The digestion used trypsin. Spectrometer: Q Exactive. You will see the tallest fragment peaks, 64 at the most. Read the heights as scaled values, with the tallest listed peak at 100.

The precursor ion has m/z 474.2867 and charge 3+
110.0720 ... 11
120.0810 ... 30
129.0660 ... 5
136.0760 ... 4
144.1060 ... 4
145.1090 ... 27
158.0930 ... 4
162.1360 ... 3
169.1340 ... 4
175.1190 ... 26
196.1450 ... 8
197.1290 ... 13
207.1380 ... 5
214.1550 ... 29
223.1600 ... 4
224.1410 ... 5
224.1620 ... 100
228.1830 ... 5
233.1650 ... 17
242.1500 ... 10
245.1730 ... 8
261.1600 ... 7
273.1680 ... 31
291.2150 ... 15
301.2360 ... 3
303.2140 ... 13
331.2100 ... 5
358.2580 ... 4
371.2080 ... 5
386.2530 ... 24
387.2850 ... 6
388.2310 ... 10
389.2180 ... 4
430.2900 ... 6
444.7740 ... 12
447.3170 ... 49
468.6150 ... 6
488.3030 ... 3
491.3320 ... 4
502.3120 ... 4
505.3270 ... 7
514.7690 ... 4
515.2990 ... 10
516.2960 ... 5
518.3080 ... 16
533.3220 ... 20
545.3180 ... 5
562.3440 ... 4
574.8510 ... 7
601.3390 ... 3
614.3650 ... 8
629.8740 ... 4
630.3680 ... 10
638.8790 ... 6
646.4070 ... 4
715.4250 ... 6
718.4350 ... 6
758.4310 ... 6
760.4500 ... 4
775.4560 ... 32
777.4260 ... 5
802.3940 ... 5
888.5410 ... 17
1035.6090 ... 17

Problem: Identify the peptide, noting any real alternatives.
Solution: [+144.1021]-QIFLGGVDK[+144.1021]R (0.99)

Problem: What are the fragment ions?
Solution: 120.08 is Imm-F; 145.11 is whole tag; 158.09 is y1-17; 175.12 is y1; 224.16 is y2^2; 233.17 is int IF-28; 245.17 is a1; 261.16 is int IF; 273.17 is b1; 331.21 is y4^2; 358.26 is a2; 386.25 is b2; 388.23 is y6^2; 430.29 is y2-17; 444.77 is y7^2; 447.32 is y2; 468.62 is prec-17^3; 505.33 is a3; 516.30 is b3-17; 518.31 is y8^2; 533.32 is b3; 545.32 is y3-17; 562.34 is y3; 574.85 is y9^2; 646.41 is b4; 718.44 is y5; 758.43 is y6-17; 760.45 is b6; 775.46 is y6; 888.54 is y7; 1035.61 is y8

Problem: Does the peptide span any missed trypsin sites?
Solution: Total missed: 1 (after K9).